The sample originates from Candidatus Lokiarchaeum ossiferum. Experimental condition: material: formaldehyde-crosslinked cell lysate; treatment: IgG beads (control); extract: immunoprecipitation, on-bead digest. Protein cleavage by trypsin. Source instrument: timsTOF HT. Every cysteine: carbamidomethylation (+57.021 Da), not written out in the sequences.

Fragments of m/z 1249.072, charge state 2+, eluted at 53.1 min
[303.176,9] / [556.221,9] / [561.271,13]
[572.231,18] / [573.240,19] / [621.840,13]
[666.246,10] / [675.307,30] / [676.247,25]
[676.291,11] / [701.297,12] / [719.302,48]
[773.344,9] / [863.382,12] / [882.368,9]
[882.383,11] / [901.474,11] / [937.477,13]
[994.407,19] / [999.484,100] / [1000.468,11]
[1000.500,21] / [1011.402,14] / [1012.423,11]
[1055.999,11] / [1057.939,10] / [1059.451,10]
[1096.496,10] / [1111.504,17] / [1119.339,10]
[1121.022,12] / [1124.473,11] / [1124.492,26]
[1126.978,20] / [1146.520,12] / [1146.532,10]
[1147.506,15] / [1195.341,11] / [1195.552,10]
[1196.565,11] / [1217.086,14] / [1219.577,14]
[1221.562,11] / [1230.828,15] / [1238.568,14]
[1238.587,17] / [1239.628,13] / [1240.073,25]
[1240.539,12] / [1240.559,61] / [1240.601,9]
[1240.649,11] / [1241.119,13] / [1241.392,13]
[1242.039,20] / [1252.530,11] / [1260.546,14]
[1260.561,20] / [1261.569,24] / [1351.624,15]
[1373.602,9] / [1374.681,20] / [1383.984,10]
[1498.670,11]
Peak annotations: 303.176 (y2+), 561.271 (y4+), 675.307 (y5+), 999.484 (y8+), 1146.520 (y9+), 1260.561 (y10+), 1055.999 (y17++), 572.231 (b5+), 719.302 (b6+), 882.368 (b7+), 1011.402 (b8+), 1124.492 (b9+), 1351.624 (b11+), 1498.670 (b12+), 1196.565 (y10-CH4SO+), 1111.504 (y18-NH3++), 701.297 (b6-H2O+), 1219.577 (b10-H2O+), 1096.496 (a9+), 1240.073 (precursor-H2O++), 1240.559 (precursor-NH3++), 1261.569 (y10+ iso1)
Sequence: EQ(deam)QNAFYEILNM(ox)PNLNEEQR (50%); or EQQN(deam)AFYEILNM(ox)PNLNEEQR (25%); or EQQ(deam)NAFYEILNM(ox)PNLNEEQR (25%)
Localization is not certain.
Protein match: Immunoglobulin G-binding protein A (spa, P38507)
Residues: 161-180
Precursor neutral mass: 2496.129 Da